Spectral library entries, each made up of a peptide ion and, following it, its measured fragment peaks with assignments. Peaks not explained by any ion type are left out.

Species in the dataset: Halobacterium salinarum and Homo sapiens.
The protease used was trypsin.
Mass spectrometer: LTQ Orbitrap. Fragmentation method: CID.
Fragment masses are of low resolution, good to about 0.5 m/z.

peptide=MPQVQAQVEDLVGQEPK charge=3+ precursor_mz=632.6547
244.0 / 73 [y2]
355.2 / 103 [y3-18]
373.1 / 88 [y3]
441.7 / 37 [b8^2+]
456.1 / 21 [b4]
501.3 / 90 [y4]
506.1 / 71 [b9^2+]
540.2 / 24 [y5-18]
541.2 / 130 [y5-17]
542.2 / 37 [y5-17 iso1]
557.3 / 29 [y10^2+]
558.2 / 755 [y5]
559.3 / 92 [y5 iso1]
563.6 / 215 [b10^2+]
584.2 / 64 [b5]
585.2 / 32 [b5 iso1]
620.1 / 603 [b11^2+]
621.4 / 32 [y11^2+]
657.2 / 320 [y6]
658.3 / 43 [y6 iso1]
669.7 / 1000 [b12^2+]
698.2 / 150 [b13^2+]
783.2 / 81 [b7]
784.3 / 25 [b7 iso1]
826.9 / 335 [b15^2+]
882.2 / 92 [b8]
883.2 / 20 [b8 iso1]
885.4 / 43 [y8]
1011.3 / 37 [b9]
1014.4 / 27 [y9]
1126.3 / 298 [b10]
1239.3 / 104 [b11]
1240.5 / 29 [b11 iso1]
Match probability: 99%